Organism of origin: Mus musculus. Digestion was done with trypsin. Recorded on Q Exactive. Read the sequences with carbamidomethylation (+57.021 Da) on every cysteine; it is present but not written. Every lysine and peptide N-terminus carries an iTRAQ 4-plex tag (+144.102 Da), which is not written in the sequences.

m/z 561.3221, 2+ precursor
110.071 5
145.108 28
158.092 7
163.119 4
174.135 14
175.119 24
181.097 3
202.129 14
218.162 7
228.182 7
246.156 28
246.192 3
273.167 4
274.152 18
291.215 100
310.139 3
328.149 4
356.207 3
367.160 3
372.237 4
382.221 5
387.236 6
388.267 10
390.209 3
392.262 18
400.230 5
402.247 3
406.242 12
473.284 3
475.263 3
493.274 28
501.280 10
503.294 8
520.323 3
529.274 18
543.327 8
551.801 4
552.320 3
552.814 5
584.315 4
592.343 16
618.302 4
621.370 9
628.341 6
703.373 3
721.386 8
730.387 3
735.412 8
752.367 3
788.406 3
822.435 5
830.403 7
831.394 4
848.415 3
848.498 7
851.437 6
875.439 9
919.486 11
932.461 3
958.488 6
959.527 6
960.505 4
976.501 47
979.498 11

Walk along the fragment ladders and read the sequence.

Precursor m/z 561.3221 at 2+ works out to 1120.630 Da neutral mass.

y series, reading in from the C-terminus, initial value water plus a proton (19.018):
y1 291.215: +272.197 = K(+144.10)
y2 392.262: +101.047 = T
y3 520.323: +128.061 = Q
y4 621.370: +101.047 = T
y5 735.412: +114.042 = N
y6 848.498: +113.086 = L/I
The last y ion falls 273.14 short of MH+, which corresponds to E with the terminal +144.10

We read the b series from the N-terminus, starting from a proton (1.007):
b1 274.152: +273.145 = E with the terminal +144.10
b2 387.236: +113.084 = L/I
b3 501.280: +114.044 = N
b5 730.387: +229.107 = perhaps Q + T (order unknown)
From: last b ion; to: whole peptide (MH+ - H2O); difference: 373.24 = perhaps K(+144.10) + T (order unknown)

The spectrum is assigned to ELNTQTK, calculated mass 1120.633 Da. The mass differences alone cannot distinguish L from I.

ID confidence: confident
Peak annotations:
y1+ +K 291.215
y2+ +T 392.262
y3+ +Q 520.323
y4+ +T 621.370
y5+ +N 735.412
y6+ +L 848.498
b1+ +E 274.152
b2+ +L 387.236
b3+ +N 501.280
b5+ +TQ 730.387
y3-NH3+ 503.294
b4-H2O+ 584.315
a1+ 246.156
a3+ 473.284
prec-H2O++ 552.320
prec-NH3++ 552.814
intact tag 145.108